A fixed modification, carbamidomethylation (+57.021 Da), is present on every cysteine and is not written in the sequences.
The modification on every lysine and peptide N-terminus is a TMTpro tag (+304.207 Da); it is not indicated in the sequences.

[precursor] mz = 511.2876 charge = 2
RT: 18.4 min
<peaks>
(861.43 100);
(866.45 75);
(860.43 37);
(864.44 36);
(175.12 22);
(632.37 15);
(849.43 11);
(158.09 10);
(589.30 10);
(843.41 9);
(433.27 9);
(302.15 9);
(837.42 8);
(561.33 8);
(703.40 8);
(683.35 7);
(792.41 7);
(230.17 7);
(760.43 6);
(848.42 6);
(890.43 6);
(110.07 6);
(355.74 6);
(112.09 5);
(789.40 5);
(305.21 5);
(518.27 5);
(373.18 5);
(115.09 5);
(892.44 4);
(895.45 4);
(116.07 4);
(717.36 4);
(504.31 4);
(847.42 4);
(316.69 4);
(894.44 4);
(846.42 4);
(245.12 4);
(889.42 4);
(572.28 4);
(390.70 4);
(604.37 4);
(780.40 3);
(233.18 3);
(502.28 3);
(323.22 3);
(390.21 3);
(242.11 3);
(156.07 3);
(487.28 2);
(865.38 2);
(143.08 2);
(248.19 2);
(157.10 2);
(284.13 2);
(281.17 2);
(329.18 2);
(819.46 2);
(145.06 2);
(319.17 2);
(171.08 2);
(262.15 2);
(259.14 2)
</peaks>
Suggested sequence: QAGAAGSR [very high]
Modified residues: only the fixed ones
Calculated monoisotopic mass: 1020.5637 Da
Precursor mass error: -3.0 ppm
Matched intensity: 26%
Bond coverage: 7 of 7
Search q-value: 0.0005
Precursor neutral mass: 1020.561 Da
Identified fragments:
<peaks>
(861.43 100) "?";
(866.45 75) "?";
(860.43 37) "?";
(864.44 36) "?";
(175.12 22) "y1";
(632.37 15) "b4";
(849.43 11) "?";
(158.09 10) "y1-NH3";
(589.30 10) "y7";
(843.41 9) "?";
(433.27 9) "b1";
(302.15 9) "y3-NH3";
(837.42 8) "?";
(561.33 8) "b3";
(703.40 8) "b5";
(683.35 7) "?";
(792.41 7) "?";
(230.17 7) "?";
(760.43 6) "b6";
(848.42 6) "?";
(890.43 6) "?";
(110.07 6) "?";
(355.74 6) "?";
(112.09 5) "Imm-R-NH3";
(789.40 5) "?";
(305.21 5) "intact tag";
(518.27 5) "y6";
(373.18 5) "y4-NH3";
(115.09 5) "?";
(892.44 4) "?";
(895.45 4) "?";
(116.07 4) "?";
(717.36 4) "?";
(504.31 4) "b2";
(847.42 4) "?";
(316.69 4) "?";
(894.44 4) "?";
(846.42 4) "?";
(245.12 4) "y2-NH3";
(889.42 4) "?";
(572.28 4) "y7-NH3";
(390.70 4) "?";
(604.37 4) "a4";
(780.40 3) "?";
(233.18 3) "?";
(502.28 3) "parent-H2O²⁺";
(323.22 3) "?";
(390.21 3) "y4";
(242.11 3) "?";
(156.07 3) "?";
(487.28 2) "b2-NH3";
(865.38 2) "?";
(143.08 2) "?";
(248.19 2) "?";
(157.10 2) "?";
(284.13 2) "?";
(281.17 2) "?";
(329.18 2) "?";
(819.46 2) "?";
(145.06 2) "?";
(319.17 2) "y3";
(171.08 2) "?";
(262.15 2) "y2";
(259.14 2) "?"
</peaks>

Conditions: In terms of species, the sample is from Homo sapiens. enzyme=trypsin. MS2 spectra: HCD, acquired on Orbitrap Exploris 480.